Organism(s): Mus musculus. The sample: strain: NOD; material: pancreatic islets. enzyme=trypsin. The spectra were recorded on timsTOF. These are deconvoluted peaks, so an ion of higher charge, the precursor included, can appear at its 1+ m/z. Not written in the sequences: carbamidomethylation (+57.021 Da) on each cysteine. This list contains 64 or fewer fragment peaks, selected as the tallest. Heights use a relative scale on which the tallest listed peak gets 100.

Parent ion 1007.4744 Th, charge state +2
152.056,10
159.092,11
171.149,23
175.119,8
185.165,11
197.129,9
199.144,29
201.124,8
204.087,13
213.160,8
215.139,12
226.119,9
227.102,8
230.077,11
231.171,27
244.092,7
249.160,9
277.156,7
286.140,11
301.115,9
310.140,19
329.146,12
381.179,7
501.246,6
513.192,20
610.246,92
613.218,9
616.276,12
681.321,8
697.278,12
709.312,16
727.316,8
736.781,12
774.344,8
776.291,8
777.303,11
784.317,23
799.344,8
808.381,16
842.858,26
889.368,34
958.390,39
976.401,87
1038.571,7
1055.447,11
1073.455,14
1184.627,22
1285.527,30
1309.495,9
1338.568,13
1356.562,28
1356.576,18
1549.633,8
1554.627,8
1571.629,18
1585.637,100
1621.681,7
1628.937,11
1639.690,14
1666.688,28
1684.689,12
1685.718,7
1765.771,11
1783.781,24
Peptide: IYSHDGTDSPPDANDVVVI - very high, 99%
Formula: C87H132N22O33
Theoretical neutral mass: 2012.9327 Da
Mass error: +0.8 ppm
Explained intensity: 67%
Protein match: UDP-glucose:glycoprotein glucosyltransferase 1 (Uggt1, Q6P5E4)
Residues: 1178-1196
Taxon: Mus musculus
Neutral mass: 2012.934 Da
Fragment annotation: b15 (1585.637); internal PPDAND (610.246); b9 (976.401); b9-H2O (958.390); b8 (889.368); b12 (1285.527); internal VV (199.144); b16-H2O (1666.688); y2 (231.171); b16++ (842.858); b17 (1783.781); internal VV-CO (171.149); b15-H2O++ (784.317); internal PDAND (513.192); internal PPD (310.140); b13 (1356.576); b10 (1073.455); b13-H2O (1338.568); internal NDV (329.146); b5 (616.276); b17-H2O (1765.771); b10-H2O (1055.447); internal ND (230.077); internal DAN (301.115); a2 (249.160); b7 (774.344); y2-H2O (213.160); b2 (277.156); internal PPDA (381.179); b4 (501.246)